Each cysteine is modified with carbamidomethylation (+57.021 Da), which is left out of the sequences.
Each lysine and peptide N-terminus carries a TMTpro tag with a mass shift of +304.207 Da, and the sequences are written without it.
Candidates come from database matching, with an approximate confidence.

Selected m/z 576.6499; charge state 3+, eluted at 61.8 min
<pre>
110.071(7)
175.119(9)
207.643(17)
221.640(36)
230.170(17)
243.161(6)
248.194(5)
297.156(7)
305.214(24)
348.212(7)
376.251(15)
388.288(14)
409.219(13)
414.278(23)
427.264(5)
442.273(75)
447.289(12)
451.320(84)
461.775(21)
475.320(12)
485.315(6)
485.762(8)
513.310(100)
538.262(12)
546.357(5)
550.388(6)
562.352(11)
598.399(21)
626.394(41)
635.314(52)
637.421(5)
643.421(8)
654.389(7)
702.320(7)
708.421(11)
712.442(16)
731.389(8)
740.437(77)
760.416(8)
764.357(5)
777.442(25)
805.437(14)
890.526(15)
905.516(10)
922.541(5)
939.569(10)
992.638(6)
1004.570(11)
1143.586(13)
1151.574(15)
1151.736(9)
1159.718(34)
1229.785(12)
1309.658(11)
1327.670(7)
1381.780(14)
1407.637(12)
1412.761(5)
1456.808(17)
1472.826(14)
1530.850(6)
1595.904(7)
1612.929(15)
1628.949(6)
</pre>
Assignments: [(451.320, "y1"), (708.421, "y3"), (442.273, "b1"), (221.640, "b1++"), (513.310, "b2"), (626.394, "b3"), (740.437, "b4"), (427.264, "b5++"), (562.352, "y2-H2O"), (777.442, "y4-H3PO4"), (890.526, "y5-H3PO4"), (1004.570, "y6-H3PO4"), (922.541, "b6-H3PO4"), (461.775, "b6-H3PO4++"), (414.278, "a1"), (485.315, "a2"), (598.399, "a3"), (712.442, "a4"), (110.071, "imm H"), (305.214, "cleaved tag")]
Best hit: HALNLS(+79.97)QEK [0.99]
Calculated monoisotopic mass: 1726.9264 Da; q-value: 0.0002; From protein: Breast cancer type 1 susceptibility protein homolog (Brca1, P48754); Residues: 826-834; Protein's organism: Mus musculus

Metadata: Sample origin: Mus musculus. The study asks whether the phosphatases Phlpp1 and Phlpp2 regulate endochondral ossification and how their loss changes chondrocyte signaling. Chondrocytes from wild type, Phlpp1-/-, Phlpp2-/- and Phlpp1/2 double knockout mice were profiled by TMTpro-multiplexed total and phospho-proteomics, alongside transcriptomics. Proteolytic enzyme: trypsin. MS instrument: Orbitrap Fusion Lumos.